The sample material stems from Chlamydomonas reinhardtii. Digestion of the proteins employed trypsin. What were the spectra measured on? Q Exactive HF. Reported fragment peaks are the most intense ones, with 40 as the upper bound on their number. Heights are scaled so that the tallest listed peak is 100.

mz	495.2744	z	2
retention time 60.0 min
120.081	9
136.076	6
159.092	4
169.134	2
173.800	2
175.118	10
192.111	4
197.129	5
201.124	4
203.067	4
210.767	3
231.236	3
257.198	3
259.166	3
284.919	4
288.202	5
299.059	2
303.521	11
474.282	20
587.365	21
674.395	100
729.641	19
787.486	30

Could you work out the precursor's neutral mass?
With 1.00728 as the proton mass, (m/z − 1.00728) × 2 = 988.534 Da.

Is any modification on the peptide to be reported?
Negative.

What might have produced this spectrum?
SDLSLWLR
Assignment confidence: secure, 99%

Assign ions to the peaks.
* 159.092 = immonium W
* 175.118 = y1
* 201.124 = internal LS
* 203.067 = b2
* 288.202 = y2
* 474.282 = y3
* 587.365 = y4
* 674.395 = y5
* 787.486 = y6

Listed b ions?
b2.

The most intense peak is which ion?
m/z 674.395 is y5: the last 5 residues (SLWLR), charge 1+.

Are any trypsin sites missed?
No, none.

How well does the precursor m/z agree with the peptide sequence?
Compared with the calculated m/z (495.2744), the error amounts to +0.1 ppm.